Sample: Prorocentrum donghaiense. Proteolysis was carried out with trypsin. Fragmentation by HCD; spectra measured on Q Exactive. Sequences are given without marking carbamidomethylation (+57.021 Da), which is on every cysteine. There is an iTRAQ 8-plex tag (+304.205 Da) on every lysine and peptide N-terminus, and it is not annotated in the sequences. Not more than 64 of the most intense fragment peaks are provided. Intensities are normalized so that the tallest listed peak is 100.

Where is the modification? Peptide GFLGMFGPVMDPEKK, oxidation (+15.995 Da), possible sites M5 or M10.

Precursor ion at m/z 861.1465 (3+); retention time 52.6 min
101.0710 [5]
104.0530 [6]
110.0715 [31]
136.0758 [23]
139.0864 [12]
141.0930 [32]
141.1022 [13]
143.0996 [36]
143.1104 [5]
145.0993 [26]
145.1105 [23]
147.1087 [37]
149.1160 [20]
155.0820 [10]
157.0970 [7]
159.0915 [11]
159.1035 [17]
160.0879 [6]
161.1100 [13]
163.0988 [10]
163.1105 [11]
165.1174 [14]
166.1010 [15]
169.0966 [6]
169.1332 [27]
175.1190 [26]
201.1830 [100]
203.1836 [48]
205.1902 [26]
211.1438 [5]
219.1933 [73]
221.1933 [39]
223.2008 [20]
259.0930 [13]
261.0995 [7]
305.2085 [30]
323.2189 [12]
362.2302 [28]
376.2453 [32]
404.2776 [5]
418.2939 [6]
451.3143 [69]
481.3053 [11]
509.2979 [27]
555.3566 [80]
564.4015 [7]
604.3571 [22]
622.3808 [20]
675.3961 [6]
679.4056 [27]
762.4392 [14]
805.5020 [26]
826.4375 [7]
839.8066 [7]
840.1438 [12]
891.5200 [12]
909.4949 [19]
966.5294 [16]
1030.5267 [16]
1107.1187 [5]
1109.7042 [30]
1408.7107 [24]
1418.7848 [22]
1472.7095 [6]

What is seen for b5 at 826.4375 and b7 at 1030.5267 fits M5 and does not fit M10. The site of modification is M5; the peptide is GFLGM[+15.9949]FGPVMDPEKK.

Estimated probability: 0.99
Annotated peaks: M immonium 104.0530; whole tag 305.2085; b1 362.2302; y1 451.3143; a2 481.3053; b2 509.2979; y4^2 555.3566; y5-17^2 604.3571; b3 622.3808; b4 679.4056; b5-64 762.4392; b5 826.4375; prec-64^3 839.8066; prec-64^3 M+1 840.1438; b7-64 966.5294; b7 1030.5267; y4 1109.7042; b11-64 1408.7107; b11 1472.7095